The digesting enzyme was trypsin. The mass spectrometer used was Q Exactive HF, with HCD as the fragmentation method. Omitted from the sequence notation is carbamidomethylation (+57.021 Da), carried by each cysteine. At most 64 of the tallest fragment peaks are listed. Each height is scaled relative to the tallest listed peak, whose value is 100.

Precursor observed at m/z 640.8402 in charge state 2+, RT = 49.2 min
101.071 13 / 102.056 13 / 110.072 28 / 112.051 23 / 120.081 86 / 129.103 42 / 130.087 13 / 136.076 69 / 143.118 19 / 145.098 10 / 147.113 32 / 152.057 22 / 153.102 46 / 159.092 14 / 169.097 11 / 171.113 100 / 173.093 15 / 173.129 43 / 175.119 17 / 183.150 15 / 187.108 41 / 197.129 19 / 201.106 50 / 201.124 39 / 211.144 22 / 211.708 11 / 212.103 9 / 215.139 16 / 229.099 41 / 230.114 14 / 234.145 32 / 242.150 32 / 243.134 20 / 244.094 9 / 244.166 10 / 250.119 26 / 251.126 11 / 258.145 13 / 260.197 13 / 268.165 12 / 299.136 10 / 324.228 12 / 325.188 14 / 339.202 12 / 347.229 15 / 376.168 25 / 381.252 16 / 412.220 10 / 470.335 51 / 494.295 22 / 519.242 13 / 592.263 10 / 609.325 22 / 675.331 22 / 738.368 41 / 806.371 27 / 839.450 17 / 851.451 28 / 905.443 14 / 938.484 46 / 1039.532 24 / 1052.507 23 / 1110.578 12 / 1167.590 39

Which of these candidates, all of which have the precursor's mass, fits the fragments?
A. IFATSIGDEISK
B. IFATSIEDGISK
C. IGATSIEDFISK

C, that is, IGATSIEDFISK. Ion types: b and y; matched: 4 for A, 4 for B and 13 for C.

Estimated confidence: 0.99
Peak annotations: [(102.056, "imm(E)"), (120.081, "imm(F)"), (129.103, "y1-H2O"), (130.087, "y1-NH3"), (143.118, "a2"), (147.113, "y1"), (153.102, "b2-H2O"), (171.113, "b2"), (212.103, "GAT-H2O internal"), (230.114, "GAT internal"), (234.145, "y2"), (242.150, "b3"), (325.188, "b4-H2O"), (347.229, "y3"), (412.220, "b5-H2O"), (494.295, "y4"), (609.325, "y5"), (738.368, "y6"), (851.451, "y7"), (938.484, "y8"), (1039.532, "y9"), (1110.578, "y10"), (1167.590, "y11")]